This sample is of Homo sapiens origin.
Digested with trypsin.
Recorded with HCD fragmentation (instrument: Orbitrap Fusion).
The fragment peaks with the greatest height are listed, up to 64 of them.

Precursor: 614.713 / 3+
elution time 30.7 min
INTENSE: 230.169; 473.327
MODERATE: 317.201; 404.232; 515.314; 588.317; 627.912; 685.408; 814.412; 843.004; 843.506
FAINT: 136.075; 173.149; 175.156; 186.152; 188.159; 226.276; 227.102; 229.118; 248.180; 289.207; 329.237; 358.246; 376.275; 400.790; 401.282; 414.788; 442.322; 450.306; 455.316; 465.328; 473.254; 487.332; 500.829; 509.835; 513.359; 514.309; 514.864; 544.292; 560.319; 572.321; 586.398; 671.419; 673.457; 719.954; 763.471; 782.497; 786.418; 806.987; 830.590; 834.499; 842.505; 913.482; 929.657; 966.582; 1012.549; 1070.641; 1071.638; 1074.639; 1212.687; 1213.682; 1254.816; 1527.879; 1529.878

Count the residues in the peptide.
11 amino acid residues.

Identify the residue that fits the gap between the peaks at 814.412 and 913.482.
Observed 99.070, residue mass 99.068, matched to valine (V).

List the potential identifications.
  [+229.1629]-SSPSPEVVK[+229.1629]PK[+229.1629] (very strong, 99%)

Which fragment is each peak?
230.169 (intact tag), 473.327 (y2), 685.408 (b9 2+), 404.232 (b2), 588.317 (b4), 814.412 (b6), 317.201 (b1), 627.912 (y7 2+), 719.954 (y9 2+), 913.482 (b7), 1012.549 (b8), 830.590 (y3), 514.864 (y5 2+), 376.275 (y1), 763.471 (y10 2+), 929.657 (y4), 289.207 (a1), 465.328 (y4 2+), 1254.816 (y7), 782.497 (int PEVVK[+229.1629]), 560.319 (a4), 455.316 (y2-H2O), 786.418 (a6)